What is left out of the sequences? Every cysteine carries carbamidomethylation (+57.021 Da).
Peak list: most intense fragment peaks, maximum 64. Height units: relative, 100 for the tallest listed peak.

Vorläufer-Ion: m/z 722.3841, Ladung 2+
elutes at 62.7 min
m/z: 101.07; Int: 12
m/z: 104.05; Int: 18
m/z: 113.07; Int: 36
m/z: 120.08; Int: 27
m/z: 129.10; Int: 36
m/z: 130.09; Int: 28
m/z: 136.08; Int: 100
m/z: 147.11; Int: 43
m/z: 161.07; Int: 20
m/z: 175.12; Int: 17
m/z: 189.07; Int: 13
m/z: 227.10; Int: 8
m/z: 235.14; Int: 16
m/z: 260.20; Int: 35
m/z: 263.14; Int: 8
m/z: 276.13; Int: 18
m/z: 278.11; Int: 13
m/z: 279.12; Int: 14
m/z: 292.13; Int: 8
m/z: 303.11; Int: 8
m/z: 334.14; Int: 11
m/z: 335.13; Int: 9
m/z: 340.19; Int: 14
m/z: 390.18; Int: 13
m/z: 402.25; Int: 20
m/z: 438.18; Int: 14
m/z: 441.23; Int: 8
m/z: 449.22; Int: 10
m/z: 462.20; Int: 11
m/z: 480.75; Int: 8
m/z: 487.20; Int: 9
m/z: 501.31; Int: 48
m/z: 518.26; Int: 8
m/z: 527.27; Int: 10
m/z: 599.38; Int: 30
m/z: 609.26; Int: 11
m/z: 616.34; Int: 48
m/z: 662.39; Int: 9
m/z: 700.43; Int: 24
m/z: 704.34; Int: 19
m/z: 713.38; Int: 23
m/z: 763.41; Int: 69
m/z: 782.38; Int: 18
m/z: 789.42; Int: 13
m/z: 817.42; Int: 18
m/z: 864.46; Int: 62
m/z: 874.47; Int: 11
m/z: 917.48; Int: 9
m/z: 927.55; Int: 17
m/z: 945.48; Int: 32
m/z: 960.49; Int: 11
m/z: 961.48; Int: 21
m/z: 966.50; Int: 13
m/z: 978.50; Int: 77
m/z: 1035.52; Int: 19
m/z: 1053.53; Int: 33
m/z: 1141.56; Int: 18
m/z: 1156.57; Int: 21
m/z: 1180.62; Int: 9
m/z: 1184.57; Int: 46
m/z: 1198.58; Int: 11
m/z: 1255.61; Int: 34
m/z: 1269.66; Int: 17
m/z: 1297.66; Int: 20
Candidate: ENGLRPDLASMLK, 0.99
PTMs: none
Chemical formula: C61H106N18O20S
Theoretical neutral mass: 1442.7551 Da
Precursor error: -1.0 ppm
Bonds covered: 6 of 12
Protein's organism: Segatella baroniae
Order not fixed by the main ion series: E1-R5, P6-D7, L8-A9
Peaks accounted for:
1184.57: b11
147.11: y1
129.10: y1-H2O
260.20: y2
1053.53: b10
130.09: y1-NH3
713.38: precursor-H2O 2+
1156.57: a11
1297.66: b12
1035.52: b10-H2O
104.05: immonium M
782.38: b7
1269.66: a12
966.50: b9
874.47: y8
527.27: b10 2+
662.39: y6
518.26: b10-H2O 2+
Apparently also in the isolation window: GMGGYNTFDVNLR (2+), giving y1 175.12, b2 189.07, b4 303.11, y3 402.25, y4 501.31, y5 616.34, y6 763.41, y7 864.46, y8 978.50, y9 1141.56, y10 1198.58, y11 1255.61

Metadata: Species sampled: Segatella baroniae B14. The sample: strain: B14; material: cells; medium: M2-B. Protein cleavage by trypsin. Acquisition details: instrument Q Exactive HF, fragmentation HCD.